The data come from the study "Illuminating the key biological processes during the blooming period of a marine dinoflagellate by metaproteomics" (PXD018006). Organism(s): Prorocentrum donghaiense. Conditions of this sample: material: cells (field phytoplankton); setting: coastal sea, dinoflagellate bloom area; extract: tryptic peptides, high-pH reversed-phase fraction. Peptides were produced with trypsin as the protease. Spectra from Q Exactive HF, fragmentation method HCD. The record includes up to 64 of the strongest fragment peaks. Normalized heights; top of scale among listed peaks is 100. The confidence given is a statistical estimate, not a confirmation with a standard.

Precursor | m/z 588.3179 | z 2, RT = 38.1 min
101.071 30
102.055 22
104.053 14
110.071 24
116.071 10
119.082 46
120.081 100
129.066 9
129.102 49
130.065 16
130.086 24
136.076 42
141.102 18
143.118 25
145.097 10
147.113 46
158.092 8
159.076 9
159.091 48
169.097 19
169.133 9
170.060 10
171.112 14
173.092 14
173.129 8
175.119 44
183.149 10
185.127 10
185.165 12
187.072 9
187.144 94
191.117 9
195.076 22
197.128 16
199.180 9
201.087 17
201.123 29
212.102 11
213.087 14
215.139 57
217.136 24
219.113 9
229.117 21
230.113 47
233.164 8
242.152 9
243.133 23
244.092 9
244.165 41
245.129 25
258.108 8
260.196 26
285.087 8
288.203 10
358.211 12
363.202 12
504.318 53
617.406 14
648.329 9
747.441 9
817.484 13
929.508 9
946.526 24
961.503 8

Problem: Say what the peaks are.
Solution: y1 +K at 147.113; y2 +L at 260.196; y4 +PF at 504.318; y5 +L at 617.406; y7 +AE at 817.484; y8 +E at 946.526; b2 +TQ at 230.113; y1-H2O at 129.102; y1-NH3 at 130.086; y8-NH3 at 929.508; b2-H2O at 212.102; b2-NH3 at 213.087; internal LPF at 358.211; immonium Q at 101.071; immonium E at 102.055; immonium F at 120.081

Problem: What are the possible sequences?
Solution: {"TQEAELPFLK": "very strong, 99%"}

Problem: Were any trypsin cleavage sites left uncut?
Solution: No missed sites.